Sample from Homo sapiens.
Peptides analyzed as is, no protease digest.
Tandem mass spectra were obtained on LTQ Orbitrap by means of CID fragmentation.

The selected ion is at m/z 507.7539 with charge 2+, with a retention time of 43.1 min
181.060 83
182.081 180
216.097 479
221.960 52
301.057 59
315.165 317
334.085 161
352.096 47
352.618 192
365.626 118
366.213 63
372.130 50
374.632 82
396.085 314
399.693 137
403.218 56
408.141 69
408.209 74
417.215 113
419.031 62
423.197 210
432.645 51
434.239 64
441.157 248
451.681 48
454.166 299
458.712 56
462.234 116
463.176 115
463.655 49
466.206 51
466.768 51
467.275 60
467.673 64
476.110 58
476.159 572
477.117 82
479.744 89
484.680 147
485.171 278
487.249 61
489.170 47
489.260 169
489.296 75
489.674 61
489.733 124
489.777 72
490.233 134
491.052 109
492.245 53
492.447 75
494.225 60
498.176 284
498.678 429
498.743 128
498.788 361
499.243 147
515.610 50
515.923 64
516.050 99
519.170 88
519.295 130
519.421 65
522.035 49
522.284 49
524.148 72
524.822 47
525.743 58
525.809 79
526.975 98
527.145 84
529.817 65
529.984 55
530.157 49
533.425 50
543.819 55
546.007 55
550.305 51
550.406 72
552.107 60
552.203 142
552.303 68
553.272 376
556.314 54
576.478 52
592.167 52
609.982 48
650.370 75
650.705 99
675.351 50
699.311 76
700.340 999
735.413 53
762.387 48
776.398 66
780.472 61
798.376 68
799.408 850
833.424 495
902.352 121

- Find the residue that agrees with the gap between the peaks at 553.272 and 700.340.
  The gap comes to 147.068. The residue that fits is phenylalanine (F), residue mass 147.068.

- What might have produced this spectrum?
  SQVFGRSAY
Est. probability: 99%

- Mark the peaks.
  y1: 182.08
b2: 216.10
b3: 315.17
b8-H2O++: 408.21
b8++: 417.22
a4: 434.24
b4: 462.23
parent-H2O++: 498.74
parent-NH3++: 499.24
y5: 553.27
b6: 675.35
y6: 700.34
b7: 762.39
y7: 799.41
b8: 833.42